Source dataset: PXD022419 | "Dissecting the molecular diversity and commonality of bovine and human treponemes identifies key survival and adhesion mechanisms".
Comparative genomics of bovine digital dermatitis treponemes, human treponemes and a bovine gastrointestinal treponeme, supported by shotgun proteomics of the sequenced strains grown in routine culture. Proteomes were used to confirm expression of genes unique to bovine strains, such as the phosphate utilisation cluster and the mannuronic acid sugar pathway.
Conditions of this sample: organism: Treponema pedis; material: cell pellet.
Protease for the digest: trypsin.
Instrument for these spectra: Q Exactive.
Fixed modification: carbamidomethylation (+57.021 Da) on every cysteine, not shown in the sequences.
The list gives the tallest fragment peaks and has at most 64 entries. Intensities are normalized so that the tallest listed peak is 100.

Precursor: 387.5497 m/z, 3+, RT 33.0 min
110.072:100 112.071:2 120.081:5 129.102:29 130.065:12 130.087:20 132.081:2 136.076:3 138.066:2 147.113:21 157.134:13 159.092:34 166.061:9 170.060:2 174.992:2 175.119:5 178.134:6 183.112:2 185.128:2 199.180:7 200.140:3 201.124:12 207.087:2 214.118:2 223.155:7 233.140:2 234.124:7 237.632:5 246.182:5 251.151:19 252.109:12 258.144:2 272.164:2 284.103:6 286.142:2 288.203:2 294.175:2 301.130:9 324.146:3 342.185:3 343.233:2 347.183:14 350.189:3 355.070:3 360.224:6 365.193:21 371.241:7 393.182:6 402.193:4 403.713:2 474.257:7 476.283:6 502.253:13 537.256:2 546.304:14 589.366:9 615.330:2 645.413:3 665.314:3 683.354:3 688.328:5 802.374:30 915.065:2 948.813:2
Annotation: 147.113 y1 +K; 246.182 y2 +V; 360.224 y3 +N; 546.304 y4 +W; 342.185 y5^2+ +H; 251.151 b2 +LH; 365.193 b3 +N; 129.102 y1-H2O; 130.087 y1-NH3; 233.140 b2-H2O; 347.183 b3-H2O; 223.155 a2; 214.118 internal NV; 252.109 internal HN; 301.130 internal WN; 324.146 internal HW; 502.253 internal HNLH; 537.256 internal HWNV; 110.072 imm(H); 159.092 imm(W)
Peptide call: LHNLHWNVK
Probability correct: 0.99
Formula: C54H81N17O12
Theoretical neutral mass: 1159.6251 Da
Explained intensity: 60%
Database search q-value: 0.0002
Observed mass: 1159.627 Da